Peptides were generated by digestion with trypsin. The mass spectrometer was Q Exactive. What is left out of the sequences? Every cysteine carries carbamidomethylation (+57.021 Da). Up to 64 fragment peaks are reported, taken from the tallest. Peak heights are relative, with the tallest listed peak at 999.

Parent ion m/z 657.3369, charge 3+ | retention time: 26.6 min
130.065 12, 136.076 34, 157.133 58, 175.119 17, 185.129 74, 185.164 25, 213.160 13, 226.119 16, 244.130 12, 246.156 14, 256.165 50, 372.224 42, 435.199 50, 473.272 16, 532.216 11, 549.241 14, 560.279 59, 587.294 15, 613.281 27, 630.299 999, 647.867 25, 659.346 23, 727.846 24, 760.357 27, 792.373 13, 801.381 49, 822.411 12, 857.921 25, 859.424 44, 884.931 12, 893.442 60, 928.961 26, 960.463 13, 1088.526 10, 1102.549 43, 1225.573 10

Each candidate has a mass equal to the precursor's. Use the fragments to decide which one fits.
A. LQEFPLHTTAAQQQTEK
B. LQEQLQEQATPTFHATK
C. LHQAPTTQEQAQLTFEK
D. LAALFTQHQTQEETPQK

Best fit: D
Compare the matched b and y ions: 1 for A, 1 for B, 1 for C and 12 for D.

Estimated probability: 99%
Annotation:
- a2, 157.13
- b2, 185.13
- b3, 256.17
- y3, 372.22
- y4, 473.27
- y12++, 727.85
- y13-H2O++, 792.37
- y13++, 801.38
- y14++, 857.92
- y15-NH3++, 884.93
- y15++, 893.44
- y16++, 928.96
- y8, 960.46
- y9, 1088.53
- y10, 1225.57